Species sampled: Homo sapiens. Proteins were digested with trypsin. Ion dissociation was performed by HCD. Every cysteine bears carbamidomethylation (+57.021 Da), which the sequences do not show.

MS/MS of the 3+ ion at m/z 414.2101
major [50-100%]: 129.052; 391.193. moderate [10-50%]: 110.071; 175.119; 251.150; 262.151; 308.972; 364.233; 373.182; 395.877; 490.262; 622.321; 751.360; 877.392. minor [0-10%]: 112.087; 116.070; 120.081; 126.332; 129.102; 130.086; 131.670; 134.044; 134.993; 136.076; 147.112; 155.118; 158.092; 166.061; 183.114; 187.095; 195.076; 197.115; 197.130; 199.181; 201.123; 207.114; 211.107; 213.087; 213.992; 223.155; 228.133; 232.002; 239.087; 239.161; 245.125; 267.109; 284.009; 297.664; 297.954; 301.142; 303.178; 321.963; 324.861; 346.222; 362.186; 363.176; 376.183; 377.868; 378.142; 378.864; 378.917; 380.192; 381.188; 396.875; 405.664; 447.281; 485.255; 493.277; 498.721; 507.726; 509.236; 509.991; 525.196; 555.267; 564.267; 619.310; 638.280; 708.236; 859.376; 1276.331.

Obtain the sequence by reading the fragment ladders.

Precursor at m/z 414.2101 and 3+, hence neutral mass 1239.608 Da.

Here is the y series, read from the C-terminus and starting from water plus a proton (19.018):
y1 175.119: +156.101 = R
y2 262.151: +87.032 = S
y3 391.193: +129.042 = E
y4 490.262: +99.069 = V
y5 619.310: +129.048 = E
y7 877.392: +258.082 = a mass that would fit E + E
From the last y ion up to MH+: 363.22 = residues not identified by this step

b ladder, starting at 1.007 for a proton, read from the N-terminus:
b? 364.233: +363.226 = residues not identified by this step
b? 493.277: +129.044 = E
b? 622.321: +129.044 = a mass that would fit E
b? 751.360: +129.039 = E

Together the steps give [363.226 Da]E[129.044 Da]EVESR, with each open stretch written as its mass.

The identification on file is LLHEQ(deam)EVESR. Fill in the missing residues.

363.226 Da is LLH, whose residues add up to 363.227.
129.044 Da is Q(deam), whose residues add up to 129.043.
Calculated mass 1239.610 Da; observed 1239.608 Da.

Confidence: 99%
Assigned peaks:
  110.07 imm(H)
  112.09 imm(R-NH3)
  158.09 y1-NH3
  175.12 y1
  187.10 y3-H2O^2
  199.18 a2
  223.16 int(LH-CO)
  245.13 y2-NH3
  251.15 int(LH)
  262.15 y2
  267.11 int(HE)
  346.22 b3-H2O
  364.23 b3
  373.18 y3-H2O
  376.18 b6^2
  380.19 int(LHE)
  391.19 y3
  490.26 y4
  493.28 b4
  498.72 y8-H2O^2
  507.73 y8^2
  509.24 int(LHEQ(deam))
  525.20 int(HEQ(deam)E)
  555.27 y9-H2O^2
  564.27 y9^2
  619.31 y5
  622.32 b5
  751.36 b6
  859.38 y7-H2O
  877.39 y7